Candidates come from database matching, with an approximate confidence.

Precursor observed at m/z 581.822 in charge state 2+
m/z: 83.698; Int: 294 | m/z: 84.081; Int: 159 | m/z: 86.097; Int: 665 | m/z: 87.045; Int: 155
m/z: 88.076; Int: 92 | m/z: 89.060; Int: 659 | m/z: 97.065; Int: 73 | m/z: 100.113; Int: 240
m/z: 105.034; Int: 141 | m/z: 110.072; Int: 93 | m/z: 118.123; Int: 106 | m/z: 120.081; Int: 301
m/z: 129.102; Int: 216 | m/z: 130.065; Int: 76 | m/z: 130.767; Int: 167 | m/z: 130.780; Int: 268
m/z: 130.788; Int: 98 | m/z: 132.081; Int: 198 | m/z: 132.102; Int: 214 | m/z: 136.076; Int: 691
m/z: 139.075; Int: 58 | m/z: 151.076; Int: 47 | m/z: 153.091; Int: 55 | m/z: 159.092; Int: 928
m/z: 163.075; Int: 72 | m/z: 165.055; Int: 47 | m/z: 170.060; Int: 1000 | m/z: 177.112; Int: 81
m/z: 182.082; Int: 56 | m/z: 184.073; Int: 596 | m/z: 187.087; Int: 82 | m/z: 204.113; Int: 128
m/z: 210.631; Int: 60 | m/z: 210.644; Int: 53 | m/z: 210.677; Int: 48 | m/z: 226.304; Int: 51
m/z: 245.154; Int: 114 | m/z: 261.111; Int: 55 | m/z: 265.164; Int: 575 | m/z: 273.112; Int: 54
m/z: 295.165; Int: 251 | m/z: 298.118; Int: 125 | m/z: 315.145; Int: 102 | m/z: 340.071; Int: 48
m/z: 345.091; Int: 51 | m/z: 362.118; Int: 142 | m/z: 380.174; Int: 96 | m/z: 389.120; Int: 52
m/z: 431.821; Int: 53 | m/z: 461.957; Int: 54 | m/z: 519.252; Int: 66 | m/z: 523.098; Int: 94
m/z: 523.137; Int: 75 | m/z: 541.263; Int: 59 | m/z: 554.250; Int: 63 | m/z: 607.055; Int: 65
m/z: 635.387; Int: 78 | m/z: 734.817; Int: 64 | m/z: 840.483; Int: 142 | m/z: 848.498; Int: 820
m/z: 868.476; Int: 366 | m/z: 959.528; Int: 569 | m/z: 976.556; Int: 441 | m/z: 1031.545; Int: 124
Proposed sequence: WQNVRALYI (99%)
Formula: C55H83N15O13; Cleavages seen: 5 of 8; From protein: Large ribosomal subunit protein uL1 (RPL10A, P62906); Position in protein: 198-206; Observed mass: 1161.629 Da
Fragment matches:
* 86.097 = imm. L/I
* 132.102 = y1
* 136.076 = imm. Y
* 159.092 = imm. W
* 295.165 = y2
* 298.118 = b2-NH3
* 315.145 = b2
* 635.387 = y5
* 840.483 = a7
* 848.498 = y7
* 868.476 = b7
* 959.528 = y8-NH3
* 976.556 = y8
* 1031.545 = b8

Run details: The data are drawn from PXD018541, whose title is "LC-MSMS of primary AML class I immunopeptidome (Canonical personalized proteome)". This sample is of Homo sapiens origin. Conditions of this sample: material: leukemic blasts; clinical group: acute myeloid leukemia; extract: MHC class I peptides. Digestion: none; peptides measured without protease treatment. Measurements were performed with Q Exactive HF as the instrument.